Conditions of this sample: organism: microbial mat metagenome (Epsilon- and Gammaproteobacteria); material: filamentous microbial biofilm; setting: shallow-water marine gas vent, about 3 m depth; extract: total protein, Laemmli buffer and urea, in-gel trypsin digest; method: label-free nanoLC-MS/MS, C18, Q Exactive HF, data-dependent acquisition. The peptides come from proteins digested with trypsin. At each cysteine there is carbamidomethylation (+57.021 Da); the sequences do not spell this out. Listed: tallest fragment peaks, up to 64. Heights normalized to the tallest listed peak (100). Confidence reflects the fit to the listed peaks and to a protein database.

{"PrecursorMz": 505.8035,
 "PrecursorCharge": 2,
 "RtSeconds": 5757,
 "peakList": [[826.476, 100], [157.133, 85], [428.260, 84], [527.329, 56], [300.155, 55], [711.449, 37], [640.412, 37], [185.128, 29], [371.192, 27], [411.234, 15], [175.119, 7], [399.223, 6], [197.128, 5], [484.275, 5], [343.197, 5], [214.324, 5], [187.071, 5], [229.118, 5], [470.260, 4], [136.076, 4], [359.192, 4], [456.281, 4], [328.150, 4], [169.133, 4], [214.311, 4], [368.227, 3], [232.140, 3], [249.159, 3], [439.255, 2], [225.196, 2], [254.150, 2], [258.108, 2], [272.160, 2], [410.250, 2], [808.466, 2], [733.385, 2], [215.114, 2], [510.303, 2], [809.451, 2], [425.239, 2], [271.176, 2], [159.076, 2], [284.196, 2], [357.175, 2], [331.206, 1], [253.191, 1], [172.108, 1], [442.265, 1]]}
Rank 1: AIDALVPVGR
P(correct): 99%
Chemical formula: C45H79N13O13
Calculated mass: 1009.5920 Da
Precursor error: +0.4 ppm
Stretches of unproven order: A1-I2
Labelled peaks:
* 175.119 = y1
* 232.140 = y2
* 331.206 = y3
* 428.260 = y4
* 527.329 = y5
* 640.412 = y6
* 711.449 = y7
* 826.476 = y8
* 185.128 = b2
* 300.155 = b3
* 371.192 = b4
* 484.275 = b5
* 215.114 = y2-NH3
* 410.250 = y4-H2O
* 411.234 = y4-NH3
* 510.303 = y5-NH3
* 808.466 = y8-H2O
* 809.451 = y8-NH3
* 157.133 = a2
* 272.160 = a3
* 343.197 = a4
* 456.281 = a5
* 159.076 = internal DA-CO
* 169.133 = internal VP-CO
* 187.071 = internal DA
* 197.128 = internal VP
* 229.118 = internal ID
* 254.150 = internal PVG
* 284.196 = internal ALV
* 399.223 = internal DALV